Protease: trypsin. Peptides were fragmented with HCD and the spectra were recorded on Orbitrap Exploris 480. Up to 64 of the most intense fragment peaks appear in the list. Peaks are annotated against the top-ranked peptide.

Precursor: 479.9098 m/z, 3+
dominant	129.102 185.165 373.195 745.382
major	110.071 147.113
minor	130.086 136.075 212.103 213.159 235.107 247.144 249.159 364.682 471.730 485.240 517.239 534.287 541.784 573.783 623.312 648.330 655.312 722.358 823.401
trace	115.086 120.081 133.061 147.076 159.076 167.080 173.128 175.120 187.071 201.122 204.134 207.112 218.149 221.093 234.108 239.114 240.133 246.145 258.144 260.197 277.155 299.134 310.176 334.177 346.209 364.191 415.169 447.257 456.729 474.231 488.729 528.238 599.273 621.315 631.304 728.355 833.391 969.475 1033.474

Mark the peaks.
147.113 (y1 +K), 488.729 (y8^2), 1033.474 (y9 +G), 517.239 (y9^2), 573.783 (y10^2 +L), 655.312 (y11^2 +Y), 129.102 (y1-H2O), 130.086 (y1-NH3), 258.144 (y2-H2O), 456.729 (y8-CH4SO^2), 969.475 (y9-CH4SO), 485.240 (y9-CH4SO^2), 541.784 (y10-CH4SO^2), 623.312 (y11-CH4SO^2), 474.231 (parent-NH3^3), 136.075 (imm Y)

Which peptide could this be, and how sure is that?
KYLGPARDNM(ox)EK
Confidence: almost certain, 99%